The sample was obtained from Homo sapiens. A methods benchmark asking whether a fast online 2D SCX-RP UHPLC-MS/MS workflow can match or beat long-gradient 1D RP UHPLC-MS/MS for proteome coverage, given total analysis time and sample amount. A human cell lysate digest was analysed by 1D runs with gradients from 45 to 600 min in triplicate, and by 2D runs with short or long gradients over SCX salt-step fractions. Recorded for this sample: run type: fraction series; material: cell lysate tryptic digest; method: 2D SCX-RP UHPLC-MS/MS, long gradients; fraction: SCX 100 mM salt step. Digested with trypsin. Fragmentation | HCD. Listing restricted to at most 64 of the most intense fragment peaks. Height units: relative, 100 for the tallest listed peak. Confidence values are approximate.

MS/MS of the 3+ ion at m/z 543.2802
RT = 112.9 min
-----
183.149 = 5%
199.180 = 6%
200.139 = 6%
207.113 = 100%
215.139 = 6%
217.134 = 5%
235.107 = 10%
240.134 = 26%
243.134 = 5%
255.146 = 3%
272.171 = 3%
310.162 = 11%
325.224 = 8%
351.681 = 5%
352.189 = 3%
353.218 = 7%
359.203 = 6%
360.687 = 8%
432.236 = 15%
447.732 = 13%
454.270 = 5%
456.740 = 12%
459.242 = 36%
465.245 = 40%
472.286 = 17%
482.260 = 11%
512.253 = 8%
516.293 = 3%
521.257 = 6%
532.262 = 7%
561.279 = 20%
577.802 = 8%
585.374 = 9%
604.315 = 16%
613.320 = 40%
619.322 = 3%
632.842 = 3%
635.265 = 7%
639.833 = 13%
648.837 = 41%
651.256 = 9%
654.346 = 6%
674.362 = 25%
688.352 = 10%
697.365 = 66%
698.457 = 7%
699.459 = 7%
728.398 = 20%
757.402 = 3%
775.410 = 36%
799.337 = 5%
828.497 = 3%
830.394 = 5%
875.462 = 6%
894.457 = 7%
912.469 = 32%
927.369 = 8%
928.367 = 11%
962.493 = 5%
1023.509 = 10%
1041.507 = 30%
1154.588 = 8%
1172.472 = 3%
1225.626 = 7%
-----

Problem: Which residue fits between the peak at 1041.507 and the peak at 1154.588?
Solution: Difference 113.081, in line with leucine or isoleucine (L/I) (residue mass 113.084).

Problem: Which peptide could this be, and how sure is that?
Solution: SFPAAIEHTIQ[Deamidated]WAR
Chance of being right: 0.99

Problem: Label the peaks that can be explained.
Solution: 207.113 a2, 215.139 TI internal, 235.107 b2, 240.134 PAA internal, 243.134 IE internal, 353.218 PAAI internal, 432.236 y3, 447.732 y7-H2O²⁺, 456.740 y7²⁺, 465.245 y12³⁺, 482.260 PAAIE internal, 512.253 y8-H2O²⁺, 521.257 y8²⁺, 561.279 y4, 577.802 y9²⁺, 604.315 y10-H2O²⁺, 613.320 y10²⁺, 619.322 PAAIEH internal, 639.833 y11-H2O²⁺, 648.837 y11²⁺, 674.362 y5, 688.352 y12-H2O²⁺, 697.365 y12²⁺, 757.402 y6-H2O, 775.410 y6, 894.457 y7-H2O, 912.469 y7, 1023.509 y8-H2O, 1041.507 y8, 1154.588 y9, 1225.626 y10